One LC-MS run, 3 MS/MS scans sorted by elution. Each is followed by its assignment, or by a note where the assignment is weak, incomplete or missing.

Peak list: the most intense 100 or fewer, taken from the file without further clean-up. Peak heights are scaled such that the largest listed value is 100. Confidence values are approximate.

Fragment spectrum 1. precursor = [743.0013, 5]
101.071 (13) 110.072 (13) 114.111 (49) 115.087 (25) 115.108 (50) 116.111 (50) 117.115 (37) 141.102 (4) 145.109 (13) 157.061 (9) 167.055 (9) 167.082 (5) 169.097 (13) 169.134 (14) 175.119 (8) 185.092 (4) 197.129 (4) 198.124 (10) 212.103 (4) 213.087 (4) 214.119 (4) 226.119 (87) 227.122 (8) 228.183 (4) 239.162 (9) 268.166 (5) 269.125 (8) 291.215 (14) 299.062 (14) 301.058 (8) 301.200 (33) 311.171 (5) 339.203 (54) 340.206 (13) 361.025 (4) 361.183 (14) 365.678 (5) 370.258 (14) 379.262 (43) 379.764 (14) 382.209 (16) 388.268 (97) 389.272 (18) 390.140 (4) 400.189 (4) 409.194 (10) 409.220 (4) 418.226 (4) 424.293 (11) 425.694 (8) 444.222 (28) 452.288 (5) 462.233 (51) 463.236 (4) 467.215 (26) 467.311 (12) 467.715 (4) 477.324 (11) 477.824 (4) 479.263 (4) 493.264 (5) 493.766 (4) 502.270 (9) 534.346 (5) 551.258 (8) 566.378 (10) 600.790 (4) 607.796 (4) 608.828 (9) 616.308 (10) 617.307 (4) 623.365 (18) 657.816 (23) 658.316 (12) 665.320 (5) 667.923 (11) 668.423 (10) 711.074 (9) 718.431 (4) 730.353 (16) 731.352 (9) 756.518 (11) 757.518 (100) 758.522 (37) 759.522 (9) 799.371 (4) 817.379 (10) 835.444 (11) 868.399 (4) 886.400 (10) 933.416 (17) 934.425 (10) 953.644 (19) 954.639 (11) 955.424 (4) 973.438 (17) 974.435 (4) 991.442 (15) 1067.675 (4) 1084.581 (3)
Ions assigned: 291.215 is y1 +K(itraq4), 388.268 is y2 +P, 757.518 is y4 +PK(itraq4), 379.262 is y4^2, 953.644 is y6 +PV, 477.324 is y6^2, 1067.675 is y7 +N, 534.346 is y7^2, 667.923 is y10^2 +PAV, 361.183 is b2 +(itraq4)-SE, 462.233 is b3 +T, 616.308 is b5 +PG, 730.353 is b6 +N, 817.379 is b7 +S, 991.442 is b9 +SS, 370.258 is y2-H2O, 444.222 is b3-H2O, 799.371 is b7-H2O, 886.400 is b8-H2O, 973.438 is b9-H2O, 141.102 is internal-PA-CO, 167.082 is internal-SP-H2O, 169.097 is internal-PA, 169.134 is internal-PV-CO, 185.092 is internal-SP, 197.129 is internal-PV, 198.124 is internal-PQ-CO, 212.103 is internal-NP, 213.087 is internal-PD, 214.119 is internal-VN, 226.119 is internal-PQ, 268.166 is internal-PAV, 269.125 is internal-PGN, 311.171 is internal-VNP, 339.203 is internal-PQL, 382.209 is internal-PAVN, 452.288 is internal-PQLL, 467.311 is internal-PPK(itraq4), 479.263 is internal-PAVNP, 566.378 is internal-PVPK(itraq4), 101.071 is Q immonium, 145.109 is tag ion, 114.111 is reporter, 115.108 is reporter, 116.111 is reporter, 117.115 is reporter, 227.122 is internal-PQ+i, 340.206 is internal-PQL+i, 379.764 is y4^2+i, 389.272 is y2+i, 463.236 is b3+i, 477.824 is y6^2+i, 617.307 is b5+i, 668.423 is y10^2+i, 731.352 is b6+i, 758.522 is y4+i, 759.522 is y4+2i, 974.435 is b9-H2O+i
Call: (itraq4)-SETPGNSSSPQLLPPK(itraq4)SS(ph)PDPAVNPVPK(itraq4)PK(itraq4) with an M+2 precursor (prob. 60%); or (itraq4)-SETPGNSSSPQLLPPK(itraq4)S(ph)SPDPAVNPVPK(itraq4)PK(itraq4) with an M+2 precursor (prob. 25%); or something unlisted (prob. 15%)

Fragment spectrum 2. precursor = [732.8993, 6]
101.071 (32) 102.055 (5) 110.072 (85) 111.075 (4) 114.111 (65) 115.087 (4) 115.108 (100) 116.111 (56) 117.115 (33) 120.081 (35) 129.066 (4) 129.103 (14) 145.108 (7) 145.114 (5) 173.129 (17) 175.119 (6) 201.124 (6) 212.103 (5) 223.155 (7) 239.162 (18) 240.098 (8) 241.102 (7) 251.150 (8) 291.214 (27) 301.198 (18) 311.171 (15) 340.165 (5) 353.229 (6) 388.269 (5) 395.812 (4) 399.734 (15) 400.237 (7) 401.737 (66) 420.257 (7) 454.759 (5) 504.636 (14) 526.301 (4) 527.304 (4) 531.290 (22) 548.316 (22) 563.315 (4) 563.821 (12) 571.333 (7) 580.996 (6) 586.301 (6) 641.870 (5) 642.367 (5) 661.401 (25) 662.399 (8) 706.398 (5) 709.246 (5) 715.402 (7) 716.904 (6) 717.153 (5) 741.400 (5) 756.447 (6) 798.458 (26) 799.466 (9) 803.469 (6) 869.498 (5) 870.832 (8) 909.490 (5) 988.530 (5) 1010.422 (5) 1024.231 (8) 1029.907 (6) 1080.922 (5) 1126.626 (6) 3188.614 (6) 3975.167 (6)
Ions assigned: 291.214 is y1 +K(itraq4), 420.257 is y2 +E, 548.316 is y3 +Q, 661.401 is y4 +L, 798.458 is y5 +H, 399.734 is y5^2, 1126.626 is y8 +SLQ, 563.821 is y8^2, 641.870 is y10^2 +GV, 715.402 is y11^2 +F, 531.290 is y3-NH3, 909.490 is y6-NH3, 454.759 is y6-H2O^2, 706.398 is y11-H2O^2, 401.737 is b5-H3PO4^2, 756.447 is b11-H3PO4^2, 173.129 is internal-SL-CO, 201.124 is internal-SL, 212.103 is internal-PN, 223.155 is internal-HL-CO, 251.150 is internal-HL, 101.071 is Q immonium, 102.055 is E immonium, 110.072 is H immonium, 120.081 is F immonium, 145.108 is tag ion, 114.111 is reporter, 115.108 is reporter, 116.111 is reporter, 117.115 is reporter, 111.075 is H immonium+i, 400.237 is y5^2+i, 642.367 is y10^2+i, 662.399 is y4+i, 799.466 is y5+i
Call: (itraq4)-STQK(itraq4)S(ph)PATAPK(itraq4)PMPPRPPLPNQQFGVSLQHLQEK(itraq4) with an M+1 precursor (prob. 75%); or (itraq4)-S(ph)TQK(itraq4)SPATAPK(itraq4)PMPPRPPLPNQQFGVSLQHLQEK(itraq4) with an M+1 precursor (prob. 5%); or (itraq4)-ST(ph)QK(itraq4)SPATAPK(itraq4)PMPPRPPLPNQQFGVSLQHLQEK(itraq4) with an M+1 precursor (prob. 5%)

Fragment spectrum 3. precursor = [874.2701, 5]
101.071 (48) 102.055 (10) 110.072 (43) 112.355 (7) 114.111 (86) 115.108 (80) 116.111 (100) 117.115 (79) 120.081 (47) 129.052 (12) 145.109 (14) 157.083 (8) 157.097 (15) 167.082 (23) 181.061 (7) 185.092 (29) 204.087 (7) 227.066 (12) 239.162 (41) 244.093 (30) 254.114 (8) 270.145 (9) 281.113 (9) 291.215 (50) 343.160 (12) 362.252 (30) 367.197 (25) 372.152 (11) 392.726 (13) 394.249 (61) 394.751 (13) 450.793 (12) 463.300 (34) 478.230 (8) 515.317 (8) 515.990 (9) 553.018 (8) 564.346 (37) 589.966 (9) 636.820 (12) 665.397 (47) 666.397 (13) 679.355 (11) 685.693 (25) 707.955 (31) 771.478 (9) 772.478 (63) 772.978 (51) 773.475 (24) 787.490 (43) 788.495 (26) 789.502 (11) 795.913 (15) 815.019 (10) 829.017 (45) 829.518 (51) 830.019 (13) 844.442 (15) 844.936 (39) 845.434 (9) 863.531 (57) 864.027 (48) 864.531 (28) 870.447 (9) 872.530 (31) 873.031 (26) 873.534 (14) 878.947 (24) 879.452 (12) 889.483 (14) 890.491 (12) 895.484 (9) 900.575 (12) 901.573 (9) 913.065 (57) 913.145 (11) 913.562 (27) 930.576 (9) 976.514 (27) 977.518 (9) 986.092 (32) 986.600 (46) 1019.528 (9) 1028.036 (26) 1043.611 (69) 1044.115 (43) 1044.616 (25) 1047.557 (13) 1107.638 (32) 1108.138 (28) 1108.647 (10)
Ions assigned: 291.215 is y1 +K(itraq4), 362.252 is y2 +A, 463.300 is y3 +T, 564.346 is y4 +T, 665.397 is y5 +T, 889.483 is y7 +SH, 976.514 is y8 +S, 1047.557 is y9 +A, 795.913 is y14^2, 844.442 is y15^2 +P, 787.490 is b5, 394.249 is b5^2, 900.575 is b6 +L, 450.793 is b6^2, 707.955 is b9^2 +IEK(itraq4), 772.478 is b10^2 +E, 515.317 is b10^3, 829.017 is b11^2 +L, 553.018 is b11^3, 872.530 is b12^2 +S, 986.092 is b14^2 +VQ, 1043.611 is b15^2 +D, 1107.638 is b16^2 +Q, 392.726 is y6-H2O^2, 636.820 is y11-NH3^2, 878.947 is y16-H3PO4^2, 863.531 is b12-H2O^2, 913.065 is b13-H2O^2, 157.097 is internal-PS-CO, 167.082 is internal-PS-H2O, 185.092 is internal-PS, 244.093 is internal-QD, 343.160 is internal-VQD, 372.152 is internal-QDQ, 101.071 is Q immonium, 102.055 is E immonium, 110.072 is H immonium, 145.109 is tag ion, 114.111 is reporter, 115.108 is reporter, 116.111 is reporter, 117.115 is reporter, 394.751 is b5^2+i, 666.397 is y5+i, 772.978 is b10^2+i, 773.475 is b10^2+2i, 788.495 is b5+i, 789.502 is b5+2i, 829.518 is b11^2+i, 830.019 is b11^2+2i, 844.936 is y15^2+i, 845.434 is y15^2+2i, 864.027 is b12-H2O^2+i, 864.531 is b12-H2O^2+2i, 873.031 is b12^2+i, 873.534 is b12^2+2i, 879.452 is y16-H3PO4^2+i, 890.491 is y7+i, 901.573 is b6+i, 913.562 is b13-H2O^2+i, 977.518 is y8+i, 986.600 is b14^2+i, 1044.115 is b15^2+i, 1044.616 is b15^2+2i, 1108.138 is b16^2+i, 1108.647 is b16^2+2i
Call: (itraq4)-K(itraq4)ALADLIEK(itraq4)ELSVQDQPSLS(ph)PTSLQNASSHTTTAK(itraq4) with an M+2 precursor (prob. 90%); or (itraq4)-K(itraq4)ALADLIEK(itraq4)ELSVQDQPS(ph)LSPTSLQNASSHTTTAK(itraq4) with an M+2 precursor (prob. 5%)
Order not fixed by the main ion series: K1-D5, I7-K9, V13-Q14, P17-S20, T22-N26, S29-H30

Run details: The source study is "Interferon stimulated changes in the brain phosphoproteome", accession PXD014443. This one is from Mus musculus. Sample details: material: primary astrocytes; extract: singly phosphorylated peptides; fraction: 2. Digestion enzyme: trypsin. Acquired on Q Exactive.